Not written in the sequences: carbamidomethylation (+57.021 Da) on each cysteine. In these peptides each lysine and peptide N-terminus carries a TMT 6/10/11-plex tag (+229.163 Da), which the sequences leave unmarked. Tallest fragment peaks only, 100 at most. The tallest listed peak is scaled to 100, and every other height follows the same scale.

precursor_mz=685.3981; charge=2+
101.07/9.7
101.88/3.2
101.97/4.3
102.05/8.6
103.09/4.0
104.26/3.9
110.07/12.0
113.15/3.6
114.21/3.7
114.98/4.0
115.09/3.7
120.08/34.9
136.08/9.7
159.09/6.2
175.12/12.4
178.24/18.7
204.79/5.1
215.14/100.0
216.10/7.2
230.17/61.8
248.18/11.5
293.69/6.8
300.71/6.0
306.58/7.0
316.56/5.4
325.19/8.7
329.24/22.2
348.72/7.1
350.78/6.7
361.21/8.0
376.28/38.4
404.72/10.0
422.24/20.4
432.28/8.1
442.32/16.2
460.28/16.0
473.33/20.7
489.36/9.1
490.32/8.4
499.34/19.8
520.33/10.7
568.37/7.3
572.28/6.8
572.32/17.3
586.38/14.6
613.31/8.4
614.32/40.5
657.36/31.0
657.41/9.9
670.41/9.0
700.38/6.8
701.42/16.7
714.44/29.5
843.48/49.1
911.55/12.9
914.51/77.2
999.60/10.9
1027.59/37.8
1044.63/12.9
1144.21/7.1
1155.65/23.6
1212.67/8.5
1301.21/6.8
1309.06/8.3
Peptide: VLGSQEALQPV, secure
Modified residues: only the fixed ones | Precursor error: +0.1 ppm | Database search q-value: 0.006 | Source protein: Amine oxidase (MAOB, A0ABI7VS46) | Species: Felis catus | Precursor neutral mass: 1368.782 Da
What each peak is: 101.07 = immonium Q, 102.05 = immonium E, 215.14 = y2, 230.17 = whole tag, 325.19 = y3-18, 329.24 = b1, 442.32 = b2, 499.34 = b3, 568.37 = b4-18, 586.38 = b4, 714.44 = b5, 843.48 = b6, 914.51 = b7, 999.60 = a8, 1027.59 = b8, 1155.65 = b9

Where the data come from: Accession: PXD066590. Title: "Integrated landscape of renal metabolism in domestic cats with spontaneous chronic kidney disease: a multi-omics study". Sample source (organism): Felis catus. Sample details: material: kidney cortex. The enzyme used for digestion was trypsin. The spectra were recorded on Orbitrap Fusion Lumos.